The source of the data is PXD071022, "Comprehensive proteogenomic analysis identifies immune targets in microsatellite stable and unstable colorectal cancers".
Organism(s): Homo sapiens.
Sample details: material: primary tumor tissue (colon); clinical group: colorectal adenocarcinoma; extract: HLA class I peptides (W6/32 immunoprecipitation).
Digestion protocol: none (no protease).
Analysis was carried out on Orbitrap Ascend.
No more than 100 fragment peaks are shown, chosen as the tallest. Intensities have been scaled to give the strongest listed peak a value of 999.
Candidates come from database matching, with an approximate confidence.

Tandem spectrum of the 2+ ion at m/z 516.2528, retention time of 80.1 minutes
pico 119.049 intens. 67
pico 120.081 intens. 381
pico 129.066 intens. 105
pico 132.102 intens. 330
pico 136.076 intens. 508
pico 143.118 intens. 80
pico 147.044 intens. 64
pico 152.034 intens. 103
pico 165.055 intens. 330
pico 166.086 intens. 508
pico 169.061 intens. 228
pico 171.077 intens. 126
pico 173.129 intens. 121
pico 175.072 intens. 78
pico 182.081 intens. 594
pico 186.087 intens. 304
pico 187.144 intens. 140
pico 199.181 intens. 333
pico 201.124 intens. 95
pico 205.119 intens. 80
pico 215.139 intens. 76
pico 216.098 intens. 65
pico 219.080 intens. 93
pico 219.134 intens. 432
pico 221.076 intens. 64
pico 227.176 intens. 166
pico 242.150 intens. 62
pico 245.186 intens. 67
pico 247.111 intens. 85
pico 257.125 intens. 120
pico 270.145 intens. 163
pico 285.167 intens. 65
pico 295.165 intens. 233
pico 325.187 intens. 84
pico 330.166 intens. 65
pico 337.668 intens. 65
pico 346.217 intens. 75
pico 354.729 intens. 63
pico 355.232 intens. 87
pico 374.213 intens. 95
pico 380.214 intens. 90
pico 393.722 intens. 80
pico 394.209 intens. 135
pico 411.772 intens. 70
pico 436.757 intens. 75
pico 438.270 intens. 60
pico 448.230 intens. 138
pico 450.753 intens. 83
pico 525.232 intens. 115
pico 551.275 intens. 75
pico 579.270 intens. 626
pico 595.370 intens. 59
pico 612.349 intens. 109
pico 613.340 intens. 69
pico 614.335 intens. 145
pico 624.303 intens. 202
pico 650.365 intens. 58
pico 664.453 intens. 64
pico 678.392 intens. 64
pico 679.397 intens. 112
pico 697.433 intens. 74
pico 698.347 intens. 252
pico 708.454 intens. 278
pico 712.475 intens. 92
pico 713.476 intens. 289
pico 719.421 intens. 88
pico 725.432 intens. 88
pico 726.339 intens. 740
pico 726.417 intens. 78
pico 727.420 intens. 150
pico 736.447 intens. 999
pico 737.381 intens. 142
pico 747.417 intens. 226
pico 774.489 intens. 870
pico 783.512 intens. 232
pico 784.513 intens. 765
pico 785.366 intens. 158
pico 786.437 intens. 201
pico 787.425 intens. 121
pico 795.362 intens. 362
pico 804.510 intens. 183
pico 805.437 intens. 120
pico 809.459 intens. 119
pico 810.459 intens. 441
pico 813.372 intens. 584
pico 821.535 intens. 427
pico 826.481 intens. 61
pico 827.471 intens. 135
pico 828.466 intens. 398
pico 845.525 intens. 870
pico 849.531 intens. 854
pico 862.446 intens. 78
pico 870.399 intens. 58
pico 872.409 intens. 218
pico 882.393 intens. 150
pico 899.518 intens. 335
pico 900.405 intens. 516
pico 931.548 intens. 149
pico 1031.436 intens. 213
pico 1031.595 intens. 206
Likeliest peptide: RQYMFSSL
Confidence: 99%
PTMs: none
Intensity explained: 25%
Cleavages seen: 6 of 7
Residues whose order the peaks leave open: R1-Q2
Peak annotations: {"120.08": "Imm-F", "132.10": "y1", "136.08": "Imm-Y", "201.12": "y2-H2O", "219.13": "y2", "285.17": "b2", "448.23": "b3", "551.28": "a4", "579.27": "b4", "698.35": "a5", "726.34": "b5", "795.36": "b6-H2O", "813.37": "b6", "872.41": "a7", "882.39": "b7-H2O", "900.41": "b7"}